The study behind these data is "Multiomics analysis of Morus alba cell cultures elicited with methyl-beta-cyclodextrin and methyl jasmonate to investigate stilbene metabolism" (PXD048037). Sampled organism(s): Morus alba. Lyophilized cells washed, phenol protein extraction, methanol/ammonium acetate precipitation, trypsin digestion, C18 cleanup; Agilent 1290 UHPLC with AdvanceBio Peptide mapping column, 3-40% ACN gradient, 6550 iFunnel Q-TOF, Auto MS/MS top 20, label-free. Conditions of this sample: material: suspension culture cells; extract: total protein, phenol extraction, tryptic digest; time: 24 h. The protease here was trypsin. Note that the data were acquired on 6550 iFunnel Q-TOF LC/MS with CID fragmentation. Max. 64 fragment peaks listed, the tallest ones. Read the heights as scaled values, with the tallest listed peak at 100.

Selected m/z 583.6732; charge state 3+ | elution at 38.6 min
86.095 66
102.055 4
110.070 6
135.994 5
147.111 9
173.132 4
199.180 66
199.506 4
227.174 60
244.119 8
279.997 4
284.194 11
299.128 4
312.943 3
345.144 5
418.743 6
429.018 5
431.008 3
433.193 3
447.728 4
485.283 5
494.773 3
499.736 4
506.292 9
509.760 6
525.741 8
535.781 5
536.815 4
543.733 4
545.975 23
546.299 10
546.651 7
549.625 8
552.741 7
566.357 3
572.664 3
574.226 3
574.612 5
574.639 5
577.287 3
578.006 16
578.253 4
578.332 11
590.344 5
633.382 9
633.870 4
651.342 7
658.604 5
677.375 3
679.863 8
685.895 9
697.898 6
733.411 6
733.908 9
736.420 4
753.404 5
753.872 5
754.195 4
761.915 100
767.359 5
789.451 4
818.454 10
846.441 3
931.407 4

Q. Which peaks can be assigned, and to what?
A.
147.111 y1 +K
590.344 y6
677.375 y7 +S
633.382 y12++
697.898 y13++ +E
733.411 y14++ +A
761.915 y15++ +G
818.454 y16++ +L
545.975 y16+++
227.174 b2 +LL
284.194 b3 +G
418.743 b8++
536.815 b10++ +VH
753.404 y15-NH3++
199.180 a2
578.006 p-NH3+++
86.095 immonium L/I
102.055 immonium E
110.070 immonium H
733.908 y14++ isotope

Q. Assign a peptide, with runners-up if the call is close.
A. LLGAEVRPVHSGTATLK, probability 99%